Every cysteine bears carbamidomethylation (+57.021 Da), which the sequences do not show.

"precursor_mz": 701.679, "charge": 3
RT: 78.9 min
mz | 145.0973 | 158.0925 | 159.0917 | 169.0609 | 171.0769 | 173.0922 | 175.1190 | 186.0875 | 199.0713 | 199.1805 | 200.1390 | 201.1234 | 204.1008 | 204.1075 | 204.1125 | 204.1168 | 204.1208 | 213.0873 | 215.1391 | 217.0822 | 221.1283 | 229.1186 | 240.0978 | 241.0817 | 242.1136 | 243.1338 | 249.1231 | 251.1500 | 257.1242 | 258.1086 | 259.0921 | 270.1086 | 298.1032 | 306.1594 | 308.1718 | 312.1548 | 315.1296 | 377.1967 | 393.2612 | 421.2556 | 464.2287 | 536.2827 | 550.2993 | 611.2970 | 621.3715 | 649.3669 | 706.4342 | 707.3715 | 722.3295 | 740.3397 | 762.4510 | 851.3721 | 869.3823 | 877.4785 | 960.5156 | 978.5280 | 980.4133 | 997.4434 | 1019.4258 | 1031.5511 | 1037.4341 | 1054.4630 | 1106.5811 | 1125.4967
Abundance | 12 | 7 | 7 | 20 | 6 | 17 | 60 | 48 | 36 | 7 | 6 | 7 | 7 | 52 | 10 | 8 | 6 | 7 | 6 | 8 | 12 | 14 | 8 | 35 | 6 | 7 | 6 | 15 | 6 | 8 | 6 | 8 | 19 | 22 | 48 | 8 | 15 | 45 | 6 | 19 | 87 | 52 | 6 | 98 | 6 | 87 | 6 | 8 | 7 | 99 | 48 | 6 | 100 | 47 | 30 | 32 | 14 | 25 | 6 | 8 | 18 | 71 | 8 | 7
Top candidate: VAHLDILDTAGQEEFSAMR - 0.99
Modified residues: none | Calculated mass: 2102.0103 Da | Explained intensity: 85% | Bonds covered: 16 of 18 | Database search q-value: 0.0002 | Residues the ladder does not order: V1-H3
Annotation: 869.3823 -> y7, 740.3397 -> y6, 611.2970 -> y5, 464.2287 -> y4, 649.3669 -> b6, 1054.4630 -> y9, 175.1190 -> y1, 536.2827 -> b5, 308.1718 -> b3, 762.4510 -> b7, 186.0875 -> int(GQ), 877.4785 -> b8, 377.1967 -> y3, 199.0713 -> int(DT-H2O), 241.0817 -> int(EE-H2O), 978.5280 -> b9, 960.5156 -> b9-H2O, 997.4434 -> y8, 306.1594 -> y2, 421.2556 -> b4, 1037.4341 -> y9-NH3, 173.0922 -> int(TA), 315.1296 -> int(GQE), 251.1500 -> int(HL), 980.4133 -> y8-NH3, 229.1186 -> int(LD), 145.0973 -> int(TA-CO), 258.1086 -> int(QE), 1106.5811 -> b11, 240.0978 -> int(QE-H2O), 217.0822 -> int(DT), 1031.5511 -> b10-H2O, 201.1234 -> int(LD-CO), 722.3295 -> y6-H2O, 1125.4967 -> y10, 158.0925 -> y1-NH3, 257.1242 -> int(AGQ), 393.2612 -> a4, 259.0921 -> int(EE), 851.3721 -> y7-H2O, 621.3715 -> a6

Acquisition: Cleaved with trypsin. The peptides were measured on Q Exactive.